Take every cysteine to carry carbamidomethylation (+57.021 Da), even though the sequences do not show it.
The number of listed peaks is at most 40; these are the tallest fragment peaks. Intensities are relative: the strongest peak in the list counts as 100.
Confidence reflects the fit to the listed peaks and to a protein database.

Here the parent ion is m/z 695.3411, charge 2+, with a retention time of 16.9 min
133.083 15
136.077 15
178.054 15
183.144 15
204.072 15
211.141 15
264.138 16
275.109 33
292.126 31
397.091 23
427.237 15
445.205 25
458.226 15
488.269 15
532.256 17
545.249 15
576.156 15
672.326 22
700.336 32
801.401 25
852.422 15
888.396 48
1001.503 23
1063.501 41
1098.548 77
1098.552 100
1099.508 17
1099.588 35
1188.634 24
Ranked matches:
1) YQPISTPDAQNR 99%
Modified residues: none
Chemical formula: C59H92N18O21
Neutral mass: 1388.668 Da
Residues whose order the peaks leave open: Y1-Q2, P7-D8, A9-R12
Peak annotations: 488.269: y4; 700.336: y6 +PD; 801.401: y7 +T; 888.396: y8 +S; 1001.503: y9 +I; 1098.552: y10 +P; 292.126: b2 +YQ; 275.109: b2-NH3; 672.326: b6-H2O; 264.138: a2; 211.141: internal PI; 136.077: immonium Y

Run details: Organism of origin: Opisthorchis viverrini. Sample details: material: 120k extracellular vesicles from adult worm excretory/secretory products; medium: RPMI 1640 with 1% glucose; extract: intravesicular cargo proteins (sonication release); fraction: gel slice 5. Proteolysis: trypsin. Acquired on TripleTOF 6600.